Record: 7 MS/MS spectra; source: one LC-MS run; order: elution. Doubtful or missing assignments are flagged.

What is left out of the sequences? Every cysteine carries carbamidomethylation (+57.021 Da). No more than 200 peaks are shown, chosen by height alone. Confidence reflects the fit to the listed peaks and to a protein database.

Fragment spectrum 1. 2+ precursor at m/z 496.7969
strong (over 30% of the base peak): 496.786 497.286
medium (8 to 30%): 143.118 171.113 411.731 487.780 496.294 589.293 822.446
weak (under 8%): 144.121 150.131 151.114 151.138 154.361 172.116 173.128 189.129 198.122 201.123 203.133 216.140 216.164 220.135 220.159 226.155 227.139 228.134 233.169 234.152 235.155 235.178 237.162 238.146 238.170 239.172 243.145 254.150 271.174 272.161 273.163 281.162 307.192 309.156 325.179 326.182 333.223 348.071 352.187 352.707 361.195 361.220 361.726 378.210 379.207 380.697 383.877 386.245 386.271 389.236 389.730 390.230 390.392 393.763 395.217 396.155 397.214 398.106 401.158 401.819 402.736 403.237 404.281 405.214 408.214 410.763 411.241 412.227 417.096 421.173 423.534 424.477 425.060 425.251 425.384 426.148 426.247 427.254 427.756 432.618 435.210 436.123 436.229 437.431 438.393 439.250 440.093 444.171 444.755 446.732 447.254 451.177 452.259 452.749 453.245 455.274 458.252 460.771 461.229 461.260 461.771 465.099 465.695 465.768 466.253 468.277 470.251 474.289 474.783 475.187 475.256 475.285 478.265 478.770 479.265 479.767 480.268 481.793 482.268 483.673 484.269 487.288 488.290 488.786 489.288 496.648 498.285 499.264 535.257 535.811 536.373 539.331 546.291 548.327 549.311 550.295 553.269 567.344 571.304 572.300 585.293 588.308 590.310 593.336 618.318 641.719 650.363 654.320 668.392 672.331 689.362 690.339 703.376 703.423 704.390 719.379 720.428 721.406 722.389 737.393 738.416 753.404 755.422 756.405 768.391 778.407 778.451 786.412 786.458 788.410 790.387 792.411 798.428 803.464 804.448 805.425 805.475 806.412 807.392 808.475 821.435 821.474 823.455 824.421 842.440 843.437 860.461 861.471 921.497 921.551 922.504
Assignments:
y1: 151.138
y2: 238.170
y4: 426.247
y6++: 361.220
y8: 921.551
b2: 171.113
b3: 272.161
b4: 404.281
b5: 567.344
b6: 668.392
b7: 755.422
y2-H2O: 220.159
y3-H2O: 307.192
y5-H2O: 571.304
y6-H2O: 703.423
y6-NH3++: 352.707
y7-H2O++: 402.736
b3-H2O: 254.150
b4-H2O: 386.271
a2: 143.118
internal K(+4)YTS: 484.269
internal TK(+4)YT: 498.285
a2 iso1: 144.121
b2 iso1: 172.116
y2 iso1: 239.172
b3 iso1: 273.163
y6++ iso1: 361.726
y7-H2O++ iso1: 403.237
y4 iso1: 427.254
Rank 1: AVTK(+4)YTSSK(+4)
Match probability: 0.99

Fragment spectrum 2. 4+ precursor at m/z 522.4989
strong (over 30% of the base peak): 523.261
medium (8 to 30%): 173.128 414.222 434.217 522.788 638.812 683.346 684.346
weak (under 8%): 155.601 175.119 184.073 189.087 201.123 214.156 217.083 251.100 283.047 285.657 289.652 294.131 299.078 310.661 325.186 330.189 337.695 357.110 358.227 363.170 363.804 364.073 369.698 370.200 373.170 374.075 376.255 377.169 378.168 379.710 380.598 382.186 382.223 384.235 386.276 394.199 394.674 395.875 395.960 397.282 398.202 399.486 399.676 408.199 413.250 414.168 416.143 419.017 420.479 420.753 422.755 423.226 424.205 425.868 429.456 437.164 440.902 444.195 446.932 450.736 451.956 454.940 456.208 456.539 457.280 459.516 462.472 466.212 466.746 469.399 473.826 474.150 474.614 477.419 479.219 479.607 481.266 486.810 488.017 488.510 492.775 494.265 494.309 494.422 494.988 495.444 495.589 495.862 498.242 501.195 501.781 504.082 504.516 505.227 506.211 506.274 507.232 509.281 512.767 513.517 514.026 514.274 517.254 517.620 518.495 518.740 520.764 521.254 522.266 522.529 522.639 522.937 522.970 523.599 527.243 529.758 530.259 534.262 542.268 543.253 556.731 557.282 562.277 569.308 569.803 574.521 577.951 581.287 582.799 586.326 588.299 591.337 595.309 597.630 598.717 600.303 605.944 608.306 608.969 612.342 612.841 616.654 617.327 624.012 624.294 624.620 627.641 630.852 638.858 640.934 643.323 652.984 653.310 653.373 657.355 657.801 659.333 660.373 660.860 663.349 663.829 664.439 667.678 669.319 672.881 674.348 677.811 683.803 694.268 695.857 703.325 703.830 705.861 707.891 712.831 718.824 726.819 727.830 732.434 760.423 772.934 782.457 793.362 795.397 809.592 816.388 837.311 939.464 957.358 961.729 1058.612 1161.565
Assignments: no assignments
Rank 1: unassigned

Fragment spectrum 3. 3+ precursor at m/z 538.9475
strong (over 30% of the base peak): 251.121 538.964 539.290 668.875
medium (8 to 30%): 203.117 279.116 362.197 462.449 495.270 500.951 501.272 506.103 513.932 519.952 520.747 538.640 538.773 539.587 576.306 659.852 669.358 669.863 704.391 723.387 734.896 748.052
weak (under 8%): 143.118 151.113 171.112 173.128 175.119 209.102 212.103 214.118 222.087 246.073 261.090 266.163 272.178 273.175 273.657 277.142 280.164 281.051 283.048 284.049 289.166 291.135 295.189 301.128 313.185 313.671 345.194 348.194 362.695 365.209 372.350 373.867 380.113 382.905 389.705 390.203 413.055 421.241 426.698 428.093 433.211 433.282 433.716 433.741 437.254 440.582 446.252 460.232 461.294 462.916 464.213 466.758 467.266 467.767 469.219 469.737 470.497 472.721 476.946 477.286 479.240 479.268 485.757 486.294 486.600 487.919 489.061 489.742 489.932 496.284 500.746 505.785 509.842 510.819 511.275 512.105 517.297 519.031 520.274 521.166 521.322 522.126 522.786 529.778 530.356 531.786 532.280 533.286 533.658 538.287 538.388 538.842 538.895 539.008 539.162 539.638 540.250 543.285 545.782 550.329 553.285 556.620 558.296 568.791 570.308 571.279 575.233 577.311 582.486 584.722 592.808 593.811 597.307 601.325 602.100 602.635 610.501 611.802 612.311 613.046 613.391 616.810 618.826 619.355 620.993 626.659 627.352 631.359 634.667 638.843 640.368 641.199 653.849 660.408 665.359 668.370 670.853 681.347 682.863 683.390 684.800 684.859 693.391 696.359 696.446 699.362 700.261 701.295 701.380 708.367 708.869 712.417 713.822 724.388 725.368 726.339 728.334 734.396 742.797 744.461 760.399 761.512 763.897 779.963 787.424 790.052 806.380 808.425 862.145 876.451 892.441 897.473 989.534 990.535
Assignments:
y6: 708.367
y8: 876.451
y9: 989.534
b5: 479.268
y5-H2O: 576.306
y5-H2O iso1: 577.311
y9 iso1: 990.535
Rank 1: TGR(+6)TGM(ox)LPANYVEAI
Match probability: 0.30
Lower-ranked matches: TGR(+6)TGMLP(ox)ANYVEAI (confidence 0.10); another sequence or form (confidence 0.60)
The site of the modification is ambiguous.

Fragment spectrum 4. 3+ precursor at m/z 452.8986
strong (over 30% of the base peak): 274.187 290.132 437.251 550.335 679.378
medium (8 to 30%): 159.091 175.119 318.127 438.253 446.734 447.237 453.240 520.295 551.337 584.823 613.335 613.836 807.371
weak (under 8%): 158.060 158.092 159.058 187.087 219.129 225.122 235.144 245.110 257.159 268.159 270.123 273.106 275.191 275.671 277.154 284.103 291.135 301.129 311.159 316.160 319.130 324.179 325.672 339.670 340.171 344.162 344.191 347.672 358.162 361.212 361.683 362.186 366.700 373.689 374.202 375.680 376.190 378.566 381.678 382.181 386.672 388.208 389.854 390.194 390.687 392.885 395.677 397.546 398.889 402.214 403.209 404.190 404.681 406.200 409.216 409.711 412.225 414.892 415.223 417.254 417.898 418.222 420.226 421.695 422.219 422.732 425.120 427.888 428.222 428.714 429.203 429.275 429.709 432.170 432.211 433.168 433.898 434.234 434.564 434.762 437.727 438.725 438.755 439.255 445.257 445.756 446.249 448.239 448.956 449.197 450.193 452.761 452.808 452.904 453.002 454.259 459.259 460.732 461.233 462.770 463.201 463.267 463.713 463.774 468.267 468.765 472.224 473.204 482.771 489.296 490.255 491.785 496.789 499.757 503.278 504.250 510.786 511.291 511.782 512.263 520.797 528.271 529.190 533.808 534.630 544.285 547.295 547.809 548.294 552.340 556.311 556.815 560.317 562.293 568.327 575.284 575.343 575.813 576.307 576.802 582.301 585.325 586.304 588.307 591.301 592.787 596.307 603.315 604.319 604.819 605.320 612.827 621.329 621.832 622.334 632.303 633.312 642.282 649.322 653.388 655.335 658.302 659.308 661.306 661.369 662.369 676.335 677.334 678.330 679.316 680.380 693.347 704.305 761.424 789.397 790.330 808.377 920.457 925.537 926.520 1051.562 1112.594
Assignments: no assignments
Rank 1: none found

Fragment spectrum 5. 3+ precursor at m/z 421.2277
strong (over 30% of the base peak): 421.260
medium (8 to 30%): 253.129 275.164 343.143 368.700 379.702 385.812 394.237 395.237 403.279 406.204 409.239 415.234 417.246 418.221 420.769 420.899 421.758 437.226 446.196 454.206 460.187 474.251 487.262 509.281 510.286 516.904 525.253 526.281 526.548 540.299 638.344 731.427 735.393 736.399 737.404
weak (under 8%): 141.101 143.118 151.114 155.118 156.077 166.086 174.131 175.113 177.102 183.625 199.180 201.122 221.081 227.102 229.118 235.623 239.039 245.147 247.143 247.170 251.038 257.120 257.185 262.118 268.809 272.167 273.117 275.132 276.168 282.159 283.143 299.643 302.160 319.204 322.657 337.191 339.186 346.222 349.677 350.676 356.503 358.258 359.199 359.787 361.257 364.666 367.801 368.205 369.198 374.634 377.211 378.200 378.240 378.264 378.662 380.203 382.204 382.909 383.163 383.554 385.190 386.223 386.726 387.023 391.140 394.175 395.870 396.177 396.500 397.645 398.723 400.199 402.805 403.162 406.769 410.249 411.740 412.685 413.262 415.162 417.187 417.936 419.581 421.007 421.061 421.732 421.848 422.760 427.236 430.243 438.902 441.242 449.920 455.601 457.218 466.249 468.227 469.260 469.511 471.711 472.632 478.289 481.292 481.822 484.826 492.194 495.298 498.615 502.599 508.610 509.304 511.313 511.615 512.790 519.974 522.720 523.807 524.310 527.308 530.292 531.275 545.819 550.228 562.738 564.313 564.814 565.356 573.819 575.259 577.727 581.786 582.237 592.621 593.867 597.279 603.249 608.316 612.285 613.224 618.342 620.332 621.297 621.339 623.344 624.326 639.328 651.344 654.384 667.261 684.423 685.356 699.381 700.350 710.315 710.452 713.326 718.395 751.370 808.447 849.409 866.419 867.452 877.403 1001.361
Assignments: no assignments
Rank 1: not identified

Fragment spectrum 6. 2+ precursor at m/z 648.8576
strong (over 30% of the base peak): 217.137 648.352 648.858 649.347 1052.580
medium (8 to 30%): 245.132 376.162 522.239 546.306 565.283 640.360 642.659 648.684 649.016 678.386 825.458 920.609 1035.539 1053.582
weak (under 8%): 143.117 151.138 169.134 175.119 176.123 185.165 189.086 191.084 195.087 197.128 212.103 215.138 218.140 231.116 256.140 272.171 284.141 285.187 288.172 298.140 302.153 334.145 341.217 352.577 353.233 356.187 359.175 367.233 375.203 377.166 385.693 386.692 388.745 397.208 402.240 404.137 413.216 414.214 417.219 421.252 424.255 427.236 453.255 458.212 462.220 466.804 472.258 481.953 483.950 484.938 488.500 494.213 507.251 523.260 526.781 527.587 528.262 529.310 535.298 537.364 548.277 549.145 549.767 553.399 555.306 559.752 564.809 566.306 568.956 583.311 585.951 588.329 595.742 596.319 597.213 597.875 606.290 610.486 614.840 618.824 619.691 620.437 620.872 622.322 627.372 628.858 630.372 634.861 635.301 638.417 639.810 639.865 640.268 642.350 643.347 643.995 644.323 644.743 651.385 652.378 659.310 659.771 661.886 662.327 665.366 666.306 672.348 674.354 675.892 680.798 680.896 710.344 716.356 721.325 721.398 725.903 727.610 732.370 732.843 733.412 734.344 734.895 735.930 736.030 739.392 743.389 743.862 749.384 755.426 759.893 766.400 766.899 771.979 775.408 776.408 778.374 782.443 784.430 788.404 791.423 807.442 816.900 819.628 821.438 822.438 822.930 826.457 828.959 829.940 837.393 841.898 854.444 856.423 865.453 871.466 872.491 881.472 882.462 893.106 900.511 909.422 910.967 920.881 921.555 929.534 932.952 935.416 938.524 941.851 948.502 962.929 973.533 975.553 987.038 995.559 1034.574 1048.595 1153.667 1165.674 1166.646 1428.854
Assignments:
y1: 151.138
y3: 402.240
y5: 678.386
y6: 825.458
y8: 995.559
y9: 1052.580
y10: 1165.674
b2: 245.132
b3: 302.153
b4: 359.175
b5: 472.258
y4-NH3: 548.277
b3-H2O: 284.141
b10-NH3++: 565.283
a2: 217.137
prec++: 648.858
internal IGGL: 341.217
internal GGLF: 375.203
a2 iso1: 218.140
y6 iso1: 826.457
y9 iso1: 1053.582
Rank 1: MIGGLFIYNHK(+4)
Match probability: 0.99

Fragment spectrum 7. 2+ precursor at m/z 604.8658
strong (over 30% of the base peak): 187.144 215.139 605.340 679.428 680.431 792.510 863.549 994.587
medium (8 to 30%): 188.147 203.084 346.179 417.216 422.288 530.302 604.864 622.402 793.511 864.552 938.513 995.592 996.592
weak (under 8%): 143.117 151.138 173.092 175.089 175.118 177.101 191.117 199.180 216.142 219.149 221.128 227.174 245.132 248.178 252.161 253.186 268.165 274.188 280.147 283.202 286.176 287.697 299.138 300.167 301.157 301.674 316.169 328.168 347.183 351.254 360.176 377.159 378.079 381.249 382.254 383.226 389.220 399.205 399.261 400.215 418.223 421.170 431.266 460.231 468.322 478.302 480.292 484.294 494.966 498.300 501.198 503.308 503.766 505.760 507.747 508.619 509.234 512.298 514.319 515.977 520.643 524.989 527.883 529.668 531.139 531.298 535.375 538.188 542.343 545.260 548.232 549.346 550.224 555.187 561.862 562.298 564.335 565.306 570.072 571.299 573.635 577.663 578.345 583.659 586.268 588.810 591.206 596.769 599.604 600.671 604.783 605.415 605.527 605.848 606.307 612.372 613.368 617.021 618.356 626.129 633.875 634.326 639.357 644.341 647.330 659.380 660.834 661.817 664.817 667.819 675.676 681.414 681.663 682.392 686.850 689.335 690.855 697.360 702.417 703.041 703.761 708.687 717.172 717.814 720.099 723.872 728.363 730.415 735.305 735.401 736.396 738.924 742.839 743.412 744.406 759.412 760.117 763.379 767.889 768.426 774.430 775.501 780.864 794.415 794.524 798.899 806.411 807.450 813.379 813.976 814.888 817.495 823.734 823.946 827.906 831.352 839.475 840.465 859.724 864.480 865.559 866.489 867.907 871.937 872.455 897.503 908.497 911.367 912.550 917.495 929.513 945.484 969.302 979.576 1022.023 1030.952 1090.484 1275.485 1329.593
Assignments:
y1: 151.138
y3: 351.254
y4: 422.288
y5: 535.375
y6: 622.402
y7: 679.428
y8: 792.510
y9: 863.549
y10: 994.587
b2: 215.139
b3: 346.179
b4: 417.216
b5: 530.302
b3-H2O: 328.168
b4-H2O: 399.205
b9-H2O: 840.465
a2: 187.144
a4: 389.220
prec++: 604.864
internal MA-CO: 175.089
internal MA: 203.084
internal LM: 245.132
internal LMA: 316.169
a2 iso1: 188.147
b2 iso1: 216.142
b3 iso1: 347.183
b4 iso1: 418.223
y8 iso1: 793.511
y9 iso1: 864.552
y9 iso2: 865.559
y10 iso1: 995.592
y10 iso2: 996.592
Rank 1: TLMALGSLAVTK(+4)
Match probability: 0.99

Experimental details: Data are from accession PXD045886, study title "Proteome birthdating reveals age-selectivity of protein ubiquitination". Species sampled: Homo sapiens. The study develops proteome birthdating, which barcodes proteins by their time of synthesis with NeuCode isotopic lysine labels, to measure turnover and the age distribution of ubiquitinated proteins in human cells. These two runs are vehicle (DMSO) treated replicates. Sample details: treatment: vehicle (DMSO). The peptides come from proteins digested with trypsin. Instrument: Orbitrap Fusion Lumos (fragmentation by HCD).